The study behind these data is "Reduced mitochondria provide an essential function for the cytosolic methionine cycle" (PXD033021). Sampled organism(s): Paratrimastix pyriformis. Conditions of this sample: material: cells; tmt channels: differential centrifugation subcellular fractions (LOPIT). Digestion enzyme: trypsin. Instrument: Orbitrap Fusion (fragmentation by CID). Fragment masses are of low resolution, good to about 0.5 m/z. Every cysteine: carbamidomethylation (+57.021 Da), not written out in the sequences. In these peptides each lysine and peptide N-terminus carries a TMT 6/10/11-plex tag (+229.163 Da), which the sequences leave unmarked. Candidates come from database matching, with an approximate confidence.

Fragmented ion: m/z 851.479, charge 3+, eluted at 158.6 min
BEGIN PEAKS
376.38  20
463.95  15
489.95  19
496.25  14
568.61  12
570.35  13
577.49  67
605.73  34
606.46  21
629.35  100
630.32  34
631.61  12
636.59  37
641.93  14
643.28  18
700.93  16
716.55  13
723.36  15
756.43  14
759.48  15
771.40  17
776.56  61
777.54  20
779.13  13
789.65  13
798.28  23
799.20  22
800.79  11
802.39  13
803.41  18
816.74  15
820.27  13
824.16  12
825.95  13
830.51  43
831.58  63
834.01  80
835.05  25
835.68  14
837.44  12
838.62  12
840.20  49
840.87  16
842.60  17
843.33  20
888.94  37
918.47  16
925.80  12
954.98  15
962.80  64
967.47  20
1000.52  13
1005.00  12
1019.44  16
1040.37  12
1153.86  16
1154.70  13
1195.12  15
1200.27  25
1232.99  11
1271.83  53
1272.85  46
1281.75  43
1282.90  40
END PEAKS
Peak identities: b4 = 570.35; y5 = 629.35; y5 M+1 = 630.32; y12^2 = 636.59; b14-H2O^2 = 716.55; b6 = 756.43; y6-NH3 = 759.48; y6 = 776.56; y6 M+1 = 777.54; y17^2 = 842.60; b18^2 = 888.94; y8 = 918.47; b19^2 = 962.80; b10 = 1153.86; b10 M+1 = 1154.70; y12 = 1271.83; y12 M+1 = 1272.85; b12 = 1281.75; b12 M+1 = 1282.90
Assignment: VAAVDALGNIGAPAGQAAFPMLLR, fairly high, 90%
Mods: only the fixed ones | Elemental formula: C112[13C]4H191N30[15N]O31S | Calculated monoisotopic mass: 2551.4148 Da | Bonds covered: 8 of 23 | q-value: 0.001 | Neutral mass: 2551.415 Da | Residues whose order the peaks leave open: V1-V4, D5-A6, G8-I10, G11-A12, P13-Q16, P20-R24